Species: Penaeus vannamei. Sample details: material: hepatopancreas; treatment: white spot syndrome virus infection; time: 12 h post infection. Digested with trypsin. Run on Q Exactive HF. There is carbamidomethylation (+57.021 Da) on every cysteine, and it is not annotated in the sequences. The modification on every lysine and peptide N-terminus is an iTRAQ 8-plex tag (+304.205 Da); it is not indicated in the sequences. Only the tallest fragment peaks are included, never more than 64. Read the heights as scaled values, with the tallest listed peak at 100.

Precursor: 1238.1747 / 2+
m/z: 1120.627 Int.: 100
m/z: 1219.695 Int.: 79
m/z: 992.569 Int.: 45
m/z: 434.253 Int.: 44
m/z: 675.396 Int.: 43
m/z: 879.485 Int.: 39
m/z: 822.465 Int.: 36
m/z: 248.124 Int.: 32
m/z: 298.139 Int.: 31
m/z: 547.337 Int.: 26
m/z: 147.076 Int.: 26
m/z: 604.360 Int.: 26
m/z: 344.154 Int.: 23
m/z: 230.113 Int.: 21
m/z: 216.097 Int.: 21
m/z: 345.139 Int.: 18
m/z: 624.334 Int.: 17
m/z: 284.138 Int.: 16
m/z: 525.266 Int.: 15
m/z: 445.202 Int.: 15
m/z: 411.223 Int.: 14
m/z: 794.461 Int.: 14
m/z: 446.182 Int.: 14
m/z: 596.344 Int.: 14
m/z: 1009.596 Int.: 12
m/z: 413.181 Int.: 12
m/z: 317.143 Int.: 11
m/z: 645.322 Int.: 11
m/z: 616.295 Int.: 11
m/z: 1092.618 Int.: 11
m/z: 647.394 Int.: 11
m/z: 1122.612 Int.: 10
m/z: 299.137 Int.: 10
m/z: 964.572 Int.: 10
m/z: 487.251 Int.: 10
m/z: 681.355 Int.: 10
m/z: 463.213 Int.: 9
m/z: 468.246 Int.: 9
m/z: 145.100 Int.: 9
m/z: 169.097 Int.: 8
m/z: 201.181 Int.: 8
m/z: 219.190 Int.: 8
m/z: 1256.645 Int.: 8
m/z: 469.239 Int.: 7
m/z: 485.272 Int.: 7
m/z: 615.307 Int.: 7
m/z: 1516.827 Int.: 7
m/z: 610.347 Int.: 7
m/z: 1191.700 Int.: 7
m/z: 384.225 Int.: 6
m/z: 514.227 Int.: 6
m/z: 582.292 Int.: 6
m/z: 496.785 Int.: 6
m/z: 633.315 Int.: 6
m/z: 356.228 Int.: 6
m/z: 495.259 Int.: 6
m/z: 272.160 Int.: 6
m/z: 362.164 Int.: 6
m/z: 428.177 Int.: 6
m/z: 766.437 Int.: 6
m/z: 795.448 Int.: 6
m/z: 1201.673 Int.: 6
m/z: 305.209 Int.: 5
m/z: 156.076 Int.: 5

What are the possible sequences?
ELGAFGLQVPAELGGVGLTNTQ (firm)

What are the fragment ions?
147.076 y(1)
248.124 y(2)
362.164 y(3)
463.213 y(4)
633.315 y(6)
1256.645 y(13)
434.253 b(1)
547.337 b(2)
604.360 b(3)
675.396 b(4)
822.465 b(5)
879.485 b(6)
992.569 b(7)
1120.627 b(8)
1219.695 b(9)
1516.827 b(12)
230.113 y(2)-H2O
344.154 y(3)-H2O
345.139 y(3)-NH3
445.202 y(4)-H2O
446.182 y(4)-NH3
615.307 y(6)-H2O
616.295 y(6)-NH3
964.572 a(7)
1191.700 a(9)
169.097 int(PA)
216.097 int(TN)
272.160 int(GLT)
298.139 int(PAE)
317.143 int(TNT)
411.223 int(PAEL)
468.246 int(PAELG)
525.266 int(PAELGG)

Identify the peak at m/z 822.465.
The identity of the m/z 822.465 peak is b(5): the first 5 residues (ELGAF), charge 1+.

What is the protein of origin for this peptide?
Very long-chain specific acyl-CoA dehydrogenase, mitochondrial (C7M84_018746, A0A3R7LUJ6), residues 404 to 425; number of other genes with the same peptide: 1.

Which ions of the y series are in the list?
y1, y2, y3, y4, y6 and y13.